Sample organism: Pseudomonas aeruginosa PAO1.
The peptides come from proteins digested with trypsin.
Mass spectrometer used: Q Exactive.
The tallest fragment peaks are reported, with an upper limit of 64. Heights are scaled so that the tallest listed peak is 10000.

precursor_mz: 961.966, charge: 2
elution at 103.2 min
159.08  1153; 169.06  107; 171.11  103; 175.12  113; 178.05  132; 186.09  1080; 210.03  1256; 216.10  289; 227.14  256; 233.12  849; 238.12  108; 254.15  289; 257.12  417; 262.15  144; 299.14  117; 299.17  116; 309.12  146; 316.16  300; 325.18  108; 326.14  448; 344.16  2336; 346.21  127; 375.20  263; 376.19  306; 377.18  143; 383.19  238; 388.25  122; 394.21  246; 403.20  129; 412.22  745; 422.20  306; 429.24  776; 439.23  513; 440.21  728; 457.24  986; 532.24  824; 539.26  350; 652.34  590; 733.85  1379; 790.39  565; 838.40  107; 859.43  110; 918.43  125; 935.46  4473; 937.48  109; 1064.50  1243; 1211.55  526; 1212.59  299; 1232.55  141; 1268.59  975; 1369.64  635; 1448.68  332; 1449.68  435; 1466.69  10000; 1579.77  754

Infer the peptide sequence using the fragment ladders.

The precursor's neutral mass is 1921.917 Da, given m/z 961.966 and charge 2+.

y series, reading in from the C-terminus, initial value water plus a proton (19.018):
y1 175.12: +156.10 = R
y2 262.15: +87.03 = S
y3 376.19: +114.04 = N
y4 539.26: +163.07 = Y
y5 652.34: +113.08 = L/I
y 838.40: +186.06 = possibly W, or A + D, or E + G
y 935.46: +97.06 = P
y 1064.50: +129.04 = E
y 1268.59: +204.09 = possibly F + G
y 1369.64: +101.05 = T
y 1466.69: +97.05 = P
y 1579.77: +113.08 = L/I
What remains between the final y ion and the whole peptide (MH+)? 343.15 = an open gap

b-ion series, N-terminus onward, starting at 1.007 (a proton):
b2 159.08: +158.07 = possibly A + S, or G + T
b3 216.10: +57.02 = G
b4 344.16: +128.06 = Q
b5 457.24: +113.08 = L/I
b 859.43: +402.19 = an open gap

The steps fix {158.07}GQLPT{204.09}EP{186.06}LYNSR, where a mass stands for residues that they leave open. Each L may be isoleucine.

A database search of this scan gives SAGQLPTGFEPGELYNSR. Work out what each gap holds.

Gap 158.07 -> SA (158.069)
Gap 204.09 -> GF (204.090)
Gap 186.06 -> GE (186.064)
Calculated mass 1921.917 Da; observed 1921.917 Da.

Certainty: 0.99
Assigned peaks:
159.08 → b2
175.12 → y1
186.09 → internal-GQ
216.10 → b3
257.12 → internal-AGQ
262.15 → y2
299.17 → internal-GQL
316.16 → a4
326.14 → b4-H2O
344.16 → b4
376.19 → y3
403.20 → internal-PTGF
429.24 → a5
439.23 → b5-H2O
440.21 → b5-NH3
457.24 → b5
532.24 → internal-PTGFE
539.26 → y4
652.34 → y5
733.85 → y13(2+)
790.39 → y14(2+)
838.40 → y7
859.43 → b9
918.43 → y8-NH3
935.46 → y8
1064.50 → y9
1268.59 → y11
1369.64 → y12
1448.68 → y13-H2O
1449.68 → y13-H2O 13C
1466.69 → y13
1579.77 → y14